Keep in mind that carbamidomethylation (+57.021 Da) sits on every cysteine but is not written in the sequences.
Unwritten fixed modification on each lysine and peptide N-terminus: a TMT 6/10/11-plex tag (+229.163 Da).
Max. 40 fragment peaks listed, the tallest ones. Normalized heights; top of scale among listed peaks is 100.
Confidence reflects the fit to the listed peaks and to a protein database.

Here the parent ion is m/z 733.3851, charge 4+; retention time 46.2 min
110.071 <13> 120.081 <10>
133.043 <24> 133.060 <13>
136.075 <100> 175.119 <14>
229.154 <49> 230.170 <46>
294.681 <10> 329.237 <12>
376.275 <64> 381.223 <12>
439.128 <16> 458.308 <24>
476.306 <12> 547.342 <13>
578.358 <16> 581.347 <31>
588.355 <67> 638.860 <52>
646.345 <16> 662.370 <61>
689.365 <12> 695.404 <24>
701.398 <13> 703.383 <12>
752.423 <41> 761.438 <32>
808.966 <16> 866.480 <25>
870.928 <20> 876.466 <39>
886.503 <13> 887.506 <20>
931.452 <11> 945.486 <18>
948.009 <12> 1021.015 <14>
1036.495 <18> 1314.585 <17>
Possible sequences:
1. VFADVDCYDLNIDTKDPDK (99%)
PTMs: only the fixed ones | Precursor error: +4.3 ppm | Explained intensity: 74% | Backbone bonds with an ion: 16 of 18 | Residues whose order the peaks leave open: T14-K15, P17-D18
Identified fragments: 136.075 (immonium Y); 588.355 (y3); 376.275 (y1); 662.370 (b4); 638.860 (y7^2); 230.170 (whole tag); 752.423 (y9^2); 876.466 (b6); 761.438 (b5); 581.347 (y6^2); 866.480 (y11^2); 695.404 (y8^2); 133.043 (immonium C(cam)); 1036.495 (b7); 1314.585 (b9); 808.966 (y10^2); 439.128 (internal-DCY); 547.342 (b3); 329.237 (b1); 689.365 (internal-DTKD); 948.009 (y12^2); 703.383 (y4); 476.306 (b2); 120.081 (immonium F); 294.681 (y3^2)

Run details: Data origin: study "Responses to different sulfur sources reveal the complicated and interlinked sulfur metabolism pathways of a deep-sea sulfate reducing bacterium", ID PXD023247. organism=Oceanidesulfovibrio marinus. Sample conditions: run type: fraction series; strain: CS1; material: cells. Peptides were generated by digestion with trypsin. Instrument: Q Exactive Plus, HCD.